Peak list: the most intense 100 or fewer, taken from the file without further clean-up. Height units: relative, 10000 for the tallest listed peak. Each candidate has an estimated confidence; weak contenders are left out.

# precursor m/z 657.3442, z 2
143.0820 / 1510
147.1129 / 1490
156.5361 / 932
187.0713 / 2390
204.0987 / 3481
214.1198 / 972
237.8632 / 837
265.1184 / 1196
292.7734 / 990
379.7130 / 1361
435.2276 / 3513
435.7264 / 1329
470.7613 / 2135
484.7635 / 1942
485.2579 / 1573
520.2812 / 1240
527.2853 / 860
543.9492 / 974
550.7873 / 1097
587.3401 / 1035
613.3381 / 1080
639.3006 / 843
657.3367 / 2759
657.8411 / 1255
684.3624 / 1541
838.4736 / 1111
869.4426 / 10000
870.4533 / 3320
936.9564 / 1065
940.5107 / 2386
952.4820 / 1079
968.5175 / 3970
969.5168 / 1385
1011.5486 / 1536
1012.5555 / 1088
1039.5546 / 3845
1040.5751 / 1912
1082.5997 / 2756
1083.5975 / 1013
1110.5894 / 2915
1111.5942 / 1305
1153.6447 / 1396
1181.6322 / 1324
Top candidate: DLDRIAGQVAAAN
Estimated confidence: 0.99
Competing matches: -
Modifications: none
Theoretical neutral mass: 1312.6735 Da
Cleavages seen: 7 of 12
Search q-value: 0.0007
From protein: Small ribosomal subunit protein eS19 (Rps19, Q9CZX8)
Protein's organism: Mus musculus
Observed mass: 1312.674 Da
Peptide ends: one end was not made by the enzyme
Residues whose order the peaks leave open: D1-I5, G7-Q8
Peaks accounted for:
143.0820	internal AA
187.0713	y(2)-17
204.0987	y(2)
214.1198	internal AAA
435.2276	b(8)^2
435.7264	b(8)^2+i
484.7635	b(9)^2
520.2812	b(10)^2
613.3381	b(5)
684.3624	b(6)
869.4426	b(8)
870.4533	b(8)+i
968.5175	b(9)
969.5168	b(9)+i
1039.5546	b(10)
1082.5997	a(11)
1083.5975	a(11)+i
1110.5894	b(11)
1111.5942	b(11)+i
1181.6322	b(12)

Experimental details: The sample was sourced from Mus musculus. Protease used: trypsin. Acquisition: HCD on Orbitrap Exploris 480.